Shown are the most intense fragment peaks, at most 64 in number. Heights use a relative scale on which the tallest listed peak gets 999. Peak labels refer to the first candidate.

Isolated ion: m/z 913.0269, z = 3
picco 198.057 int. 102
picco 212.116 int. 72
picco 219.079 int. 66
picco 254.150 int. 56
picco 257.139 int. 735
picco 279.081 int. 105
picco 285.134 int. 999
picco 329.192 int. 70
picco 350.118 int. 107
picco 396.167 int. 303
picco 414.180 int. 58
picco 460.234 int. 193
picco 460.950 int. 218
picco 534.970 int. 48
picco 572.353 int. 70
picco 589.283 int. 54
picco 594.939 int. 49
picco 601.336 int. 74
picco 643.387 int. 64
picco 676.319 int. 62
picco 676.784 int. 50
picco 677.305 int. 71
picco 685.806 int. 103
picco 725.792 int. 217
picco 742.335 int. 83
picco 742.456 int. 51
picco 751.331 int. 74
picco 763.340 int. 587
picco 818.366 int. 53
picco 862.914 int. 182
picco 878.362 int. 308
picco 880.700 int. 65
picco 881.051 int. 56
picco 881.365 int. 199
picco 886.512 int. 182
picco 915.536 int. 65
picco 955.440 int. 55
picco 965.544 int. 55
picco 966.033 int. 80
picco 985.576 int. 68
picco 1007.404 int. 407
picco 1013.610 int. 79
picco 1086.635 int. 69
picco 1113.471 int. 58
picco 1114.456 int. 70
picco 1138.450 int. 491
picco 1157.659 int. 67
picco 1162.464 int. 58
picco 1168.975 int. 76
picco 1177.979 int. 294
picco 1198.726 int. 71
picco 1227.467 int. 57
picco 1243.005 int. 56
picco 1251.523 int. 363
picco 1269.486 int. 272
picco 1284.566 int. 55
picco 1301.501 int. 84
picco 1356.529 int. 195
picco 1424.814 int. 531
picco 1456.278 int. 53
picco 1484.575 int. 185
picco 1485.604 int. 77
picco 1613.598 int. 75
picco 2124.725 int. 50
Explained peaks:
285.134  b2
257.139  a2
763.340  y7
1138.450  y10
1007.404  y9
878.362  y8
396.167  b3-H2O
1177.979  y23-H3PO4^2
1269.486  y11
725.792  b14-H2O^2
881.365  b17-H3PO4^2
1356.529  y12
460.234  y4
1484.575  y14
350.118  internal SMM
685.806  b14-H3PO4^2
1613.598  y15
751.331  b15-H3PO4^2
329.192  y3
219.079  internal SM
676.319  y6
1162.464  y22^2
1113.471  y22-H3PO4^2
414.180  b3
955.440  b9-H3PO4
589.283  y5
Top hit: HFES(+79.97)TGRASAEGASMMEDSSEMGPR
Match confidence: tentative, 40%
Lower-ranked matches: HFESTGRAS(+79.97)AEGASMMEDSSEMGPR (tentative, 40%); HFEST(+79.97)GRASAEGASMMEDSSEMGPR (speculative, 15%)
Measured neutral mass: 2736.059 Da

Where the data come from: The sample was obtained from Xenopus tropicalis. Sample details: material: whole embryo lysate, soluble fraction; genotype: mink1 crispant; treatment: Cas9 with mink1 sgRNA injection; time: stage 10. Instrument | LTQ Orbitrap Elite.